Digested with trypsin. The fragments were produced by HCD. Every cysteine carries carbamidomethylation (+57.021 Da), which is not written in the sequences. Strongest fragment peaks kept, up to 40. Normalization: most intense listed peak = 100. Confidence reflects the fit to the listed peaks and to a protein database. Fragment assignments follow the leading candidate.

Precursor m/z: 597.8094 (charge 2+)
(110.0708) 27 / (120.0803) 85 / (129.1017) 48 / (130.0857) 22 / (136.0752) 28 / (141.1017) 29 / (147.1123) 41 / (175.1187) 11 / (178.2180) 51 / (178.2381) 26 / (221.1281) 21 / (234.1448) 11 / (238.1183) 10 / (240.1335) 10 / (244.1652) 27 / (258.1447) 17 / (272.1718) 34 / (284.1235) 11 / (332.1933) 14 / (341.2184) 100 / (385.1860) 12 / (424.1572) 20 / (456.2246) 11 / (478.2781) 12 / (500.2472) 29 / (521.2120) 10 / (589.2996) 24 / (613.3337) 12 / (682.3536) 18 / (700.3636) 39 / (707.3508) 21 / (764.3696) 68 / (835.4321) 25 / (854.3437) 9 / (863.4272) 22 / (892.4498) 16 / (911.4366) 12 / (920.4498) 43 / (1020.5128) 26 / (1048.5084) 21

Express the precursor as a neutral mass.
Multiplying (m/z − 1.00728) by 2 gives a neutral mass of 1193.604 Da.

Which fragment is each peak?
147.1123 [y(1) +K], 332.1933 [y(3) +GQ], 500.2472 [b(4)], 613.3337 [b(5) +L], 700.3636 [b(6) +S], 863.4272 [b(7) +Y], 920.4498 [b(8) +G], 1048.5084 [b(9) +Q], 129.1017 [y(1)-18], 130.0857 [y(1)-17], 258.1447 [y(2)-17], 892.4498 [y(8)-17], 682.3536 [b(6)-18], 835.4321 [a(7)], 1020.5128 [a(9)], 589.2996 [parent-17^2+], 136.0752 [imm Y]

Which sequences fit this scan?
ERVDLSYGQK
Probability: 98%

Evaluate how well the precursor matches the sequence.
The theoretical value, m/z 597.8093, yields a relative error of +0.2 ppm.